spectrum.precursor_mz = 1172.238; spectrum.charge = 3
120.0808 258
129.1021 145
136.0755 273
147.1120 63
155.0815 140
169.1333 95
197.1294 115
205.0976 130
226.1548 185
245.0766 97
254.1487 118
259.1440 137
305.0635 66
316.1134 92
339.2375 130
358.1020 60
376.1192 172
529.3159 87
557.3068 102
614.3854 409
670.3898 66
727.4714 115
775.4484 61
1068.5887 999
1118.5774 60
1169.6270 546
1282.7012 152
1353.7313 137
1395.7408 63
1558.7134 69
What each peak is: imm. F (120.0808) | y1-H2O (129.1021) | imm. Y (136.0755) | y1 (147.1120) | internal GP (155.0815) | internal PV-CO (169.1333) | internal PV (197.1294) | b2 (205.0976) | internal PK (226.1548) | internal DE (245.0766) | internal VGP (254.1487) | internal DEA (316.1134) | internal LPK (339.2375) | b6 (557.3068) | y5 (614.3854) | b7 (670.3898) | y6 (727.4714) | y9 (1068.5887) | y10 (1169.6270) | b14 (1558.7134)
Best hit: FGVGPVIENGFYYDVEMDEAITPEDLPKIEK
Assignment confidence: fairly confident, 90%
PTMs: none; Elemental formula: C161H240N34O52S; Calculated mass: 3513.6902 Da; Share of listed intensity explained: 81%; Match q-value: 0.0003; From protein: Threonine--tRNA ligase 1 (thrS, P18255); Organism: Bacillus subtilis

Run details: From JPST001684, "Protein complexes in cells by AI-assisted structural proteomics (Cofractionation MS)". Sample organism: Bacillus subtilis subsp. subtilis str. 168. Experimental condition: strain: 168. The digest was prepared with trypsin. Acquisition was done on Q Exactive.